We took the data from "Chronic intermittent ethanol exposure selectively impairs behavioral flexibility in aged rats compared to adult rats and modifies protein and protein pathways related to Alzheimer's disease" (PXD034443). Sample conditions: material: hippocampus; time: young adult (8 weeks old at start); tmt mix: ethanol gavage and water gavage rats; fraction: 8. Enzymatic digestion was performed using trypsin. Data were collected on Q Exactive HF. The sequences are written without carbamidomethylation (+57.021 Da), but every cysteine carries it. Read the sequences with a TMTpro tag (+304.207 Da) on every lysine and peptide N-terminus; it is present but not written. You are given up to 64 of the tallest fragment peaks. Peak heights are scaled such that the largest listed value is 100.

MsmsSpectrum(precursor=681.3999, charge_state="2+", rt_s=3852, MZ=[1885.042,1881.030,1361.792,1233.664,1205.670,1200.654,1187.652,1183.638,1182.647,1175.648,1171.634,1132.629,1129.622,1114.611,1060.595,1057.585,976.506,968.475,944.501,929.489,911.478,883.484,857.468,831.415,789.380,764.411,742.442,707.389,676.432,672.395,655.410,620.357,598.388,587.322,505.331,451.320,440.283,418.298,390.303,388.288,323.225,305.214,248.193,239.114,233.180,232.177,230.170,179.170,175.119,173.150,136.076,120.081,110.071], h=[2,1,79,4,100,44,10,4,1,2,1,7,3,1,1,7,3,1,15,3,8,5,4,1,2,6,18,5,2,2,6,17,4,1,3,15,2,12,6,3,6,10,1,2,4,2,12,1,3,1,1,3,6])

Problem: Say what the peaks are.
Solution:
ion	m/z
y1 +K	451.320
y2 +F	598.388
y3 +G	655.410
y4 +S	742.442
y5 +D	857.468
y6 +S	944.501
b1 +L	418.298
b2 +S	505.331
b3 +D	620.357
b4 +S	707.389
b5 +G	764.411
b6 +F	911.478
a1	390.303
a6	883.484
precursor-H2O++	672.395
precursor	1361.792
imm(F)	120.081
intact tag	305.214

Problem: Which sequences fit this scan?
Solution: LSDSGFK - almost certain

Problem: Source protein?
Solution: Fibronectin (Fn1, P04937), residues 2314 to 2320.